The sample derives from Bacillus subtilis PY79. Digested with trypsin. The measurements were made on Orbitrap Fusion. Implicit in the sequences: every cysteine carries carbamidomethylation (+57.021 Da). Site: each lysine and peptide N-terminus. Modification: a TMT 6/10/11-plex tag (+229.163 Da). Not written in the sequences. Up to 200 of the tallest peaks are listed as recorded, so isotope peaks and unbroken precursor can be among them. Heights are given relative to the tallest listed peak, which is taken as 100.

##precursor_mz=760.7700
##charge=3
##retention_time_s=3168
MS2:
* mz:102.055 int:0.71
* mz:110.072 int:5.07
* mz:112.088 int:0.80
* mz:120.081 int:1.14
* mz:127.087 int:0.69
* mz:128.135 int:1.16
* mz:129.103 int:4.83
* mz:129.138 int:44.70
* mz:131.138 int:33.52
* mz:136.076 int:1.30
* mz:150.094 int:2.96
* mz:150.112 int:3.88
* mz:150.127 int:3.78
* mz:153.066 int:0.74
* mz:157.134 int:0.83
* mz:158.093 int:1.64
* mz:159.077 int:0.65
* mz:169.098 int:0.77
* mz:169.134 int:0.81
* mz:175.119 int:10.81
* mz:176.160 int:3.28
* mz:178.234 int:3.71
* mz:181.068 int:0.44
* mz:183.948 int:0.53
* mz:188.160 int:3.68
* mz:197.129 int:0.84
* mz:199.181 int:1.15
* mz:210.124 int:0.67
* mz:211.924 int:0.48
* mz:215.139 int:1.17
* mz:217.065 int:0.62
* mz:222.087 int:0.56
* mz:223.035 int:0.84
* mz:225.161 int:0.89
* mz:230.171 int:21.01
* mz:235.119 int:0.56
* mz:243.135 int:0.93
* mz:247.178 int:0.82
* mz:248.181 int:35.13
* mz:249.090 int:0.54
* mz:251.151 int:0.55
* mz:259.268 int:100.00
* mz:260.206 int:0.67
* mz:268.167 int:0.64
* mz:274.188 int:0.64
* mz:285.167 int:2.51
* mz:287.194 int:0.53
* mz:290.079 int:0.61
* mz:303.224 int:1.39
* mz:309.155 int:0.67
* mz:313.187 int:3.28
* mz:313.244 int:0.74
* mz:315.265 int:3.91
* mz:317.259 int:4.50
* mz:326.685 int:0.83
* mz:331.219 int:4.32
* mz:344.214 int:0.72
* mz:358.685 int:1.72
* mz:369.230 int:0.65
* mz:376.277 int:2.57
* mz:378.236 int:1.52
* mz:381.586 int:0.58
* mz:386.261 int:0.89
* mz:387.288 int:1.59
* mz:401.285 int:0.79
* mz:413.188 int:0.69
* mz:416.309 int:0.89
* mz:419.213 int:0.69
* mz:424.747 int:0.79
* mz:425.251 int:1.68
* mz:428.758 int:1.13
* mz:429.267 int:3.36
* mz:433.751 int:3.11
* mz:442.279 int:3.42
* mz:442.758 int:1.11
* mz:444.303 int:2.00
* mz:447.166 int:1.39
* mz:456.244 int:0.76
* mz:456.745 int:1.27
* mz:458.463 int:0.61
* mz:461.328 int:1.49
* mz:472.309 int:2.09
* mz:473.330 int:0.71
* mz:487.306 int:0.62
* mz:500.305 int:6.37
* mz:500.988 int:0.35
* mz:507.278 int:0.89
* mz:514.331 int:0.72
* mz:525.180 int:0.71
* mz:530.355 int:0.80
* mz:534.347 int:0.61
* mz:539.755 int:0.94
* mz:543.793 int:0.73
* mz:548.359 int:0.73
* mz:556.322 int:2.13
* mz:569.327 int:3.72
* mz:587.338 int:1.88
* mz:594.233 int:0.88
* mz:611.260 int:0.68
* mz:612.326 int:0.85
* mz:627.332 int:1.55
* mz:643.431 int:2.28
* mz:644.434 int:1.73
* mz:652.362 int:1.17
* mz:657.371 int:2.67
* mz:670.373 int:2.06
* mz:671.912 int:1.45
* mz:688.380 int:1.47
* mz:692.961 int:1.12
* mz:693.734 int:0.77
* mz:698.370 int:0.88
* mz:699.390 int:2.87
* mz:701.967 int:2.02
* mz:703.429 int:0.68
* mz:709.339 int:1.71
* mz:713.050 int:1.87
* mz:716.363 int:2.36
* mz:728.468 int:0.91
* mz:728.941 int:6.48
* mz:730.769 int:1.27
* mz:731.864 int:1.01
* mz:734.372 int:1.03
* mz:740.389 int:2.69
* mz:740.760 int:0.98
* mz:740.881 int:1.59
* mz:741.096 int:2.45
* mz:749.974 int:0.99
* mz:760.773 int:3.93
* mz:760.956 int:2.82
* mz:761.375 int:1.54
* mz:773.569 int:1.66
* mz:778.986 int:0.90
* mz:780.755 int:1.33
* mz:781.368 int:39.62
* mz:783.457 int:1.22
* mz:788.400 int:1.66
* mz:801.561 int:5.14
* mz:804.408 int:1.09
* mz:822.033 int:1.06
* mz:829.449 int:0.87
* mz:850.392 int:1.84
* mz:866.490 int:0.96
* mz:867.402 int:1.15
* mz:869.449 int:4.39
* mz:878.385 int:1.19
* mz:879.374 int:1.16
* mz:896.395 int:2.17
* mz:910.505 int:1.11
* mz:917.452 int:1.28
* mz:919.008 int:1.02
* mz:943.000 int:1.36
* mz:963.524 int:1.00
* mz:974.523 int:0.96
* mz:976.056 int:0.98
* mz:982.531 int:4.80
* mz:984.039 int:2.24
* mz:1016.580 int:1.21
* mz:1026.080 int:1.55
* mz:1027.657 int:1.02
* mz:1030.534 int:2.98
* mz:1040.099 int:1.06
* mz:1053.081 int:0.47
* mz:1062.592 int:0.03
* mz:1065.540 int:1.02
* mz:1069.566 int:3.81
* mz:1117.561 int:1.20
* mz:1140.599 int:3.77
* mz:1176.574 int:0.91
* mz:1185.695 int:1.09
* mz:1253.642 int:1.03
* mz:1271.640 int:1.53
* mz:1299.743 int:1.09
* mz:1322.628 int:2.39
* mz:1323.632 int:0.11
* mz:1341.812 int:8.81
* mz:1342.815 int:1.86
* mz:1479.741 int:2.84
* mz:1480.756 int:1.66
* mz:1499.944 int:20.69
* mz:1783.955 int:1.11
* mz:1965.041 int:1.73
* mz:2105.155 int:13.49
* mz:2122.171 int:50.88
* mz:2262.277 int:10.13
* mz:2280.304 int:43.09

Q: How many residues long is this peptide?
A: Peptide length = 13 residues.

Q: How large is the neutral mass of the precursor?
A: Taking the proton mass 1.00728 off the m/z and then multiplying by 3 gives 2279.288 Da.

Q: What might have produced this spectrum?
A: TLKPEKDGLFCER
Reliability: 0.99
Other candidates: -

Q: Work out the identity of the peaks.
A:
102.06,E immonium
112.09,R-17 immonium
120.08,F immonium
128.14,reporter ion
129.14,reporter ion
131.14,reporter ion
158.09,y1-17
175.12,y1
230.17,cleaved tag
303.22,a1
331.22,b1
401.29,b3^2+
416.31,a2
444.30,b2
447.17,y3-17
514.33,b5^2+
594.23,y4-17
611.26,y4
627.33,y8^2+
692.96,b6^2+
731.86,y10-17^2+
760.77,precursor^3+
773.57,a3
778.99,b8^2+
781.37,y6
801.56,b3
878.39,y7-18
879.37,y7-17
896.40,y7
919.01,y11^2+
1027.66,b5
1479.74,y10
1480.76,y10 isotope
1499.94,b7
2280.30,precursor

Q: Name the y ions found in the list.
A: y1, y4, y6, y7, y8, y10 and y11.

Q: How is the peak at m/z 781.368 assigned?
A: Peak m/z 781.368 -> y6: the last 6 residues (GLFCER), charge 1+.